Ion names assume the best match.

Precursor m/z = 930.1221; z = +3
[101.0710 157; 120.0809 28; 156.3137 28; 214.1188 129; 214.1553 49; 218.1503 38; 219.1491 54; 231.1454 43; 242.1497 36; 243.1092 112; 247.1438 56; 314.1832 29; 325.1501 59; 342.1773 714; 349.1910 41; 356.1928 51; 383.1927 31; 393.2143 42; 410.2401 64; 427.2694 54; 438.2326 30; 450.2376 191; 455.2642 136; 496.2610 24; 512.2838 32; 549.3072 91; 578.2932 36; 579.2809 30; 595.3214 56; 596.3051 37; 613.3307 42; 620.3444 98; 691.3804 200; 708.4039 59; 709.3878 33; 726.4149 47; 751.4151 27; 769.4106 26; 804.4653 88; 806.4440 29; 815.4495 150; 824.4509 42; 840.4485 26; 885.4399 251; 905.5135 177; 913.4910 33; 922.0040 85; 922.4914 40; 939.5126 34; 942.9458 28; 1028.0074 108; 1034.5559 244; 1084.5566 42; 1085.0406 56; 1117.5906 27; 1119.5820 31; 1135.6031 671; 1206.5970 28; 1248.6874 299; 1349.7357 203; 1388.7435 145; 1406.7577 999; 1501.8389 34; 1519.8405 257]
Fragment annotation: 1119.58 (y10+); 885.44 (y16++); 942.95 (y17++ +D); 1028.01 (y19++ +GL); 1084.56 (y20++ +I); 247.14 (b2+ +VF); 219.15 (a2+); 101.07 (immonium Q); 120.08 (immonium F)
Best hit: VFMNEIGLDPGIDHMSAMQVIDSIR, 65%
Measured neutral mass: 2787.344 Da

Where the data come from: The study's record names Cellulophaga lytica and Pseudosulfitobacter pseudonitzschiae. Proteins were subjected to digestion with trypsin. The peptide ions were fragmented by HCD; the mass spectrometer was Orbitrap Exploris 480.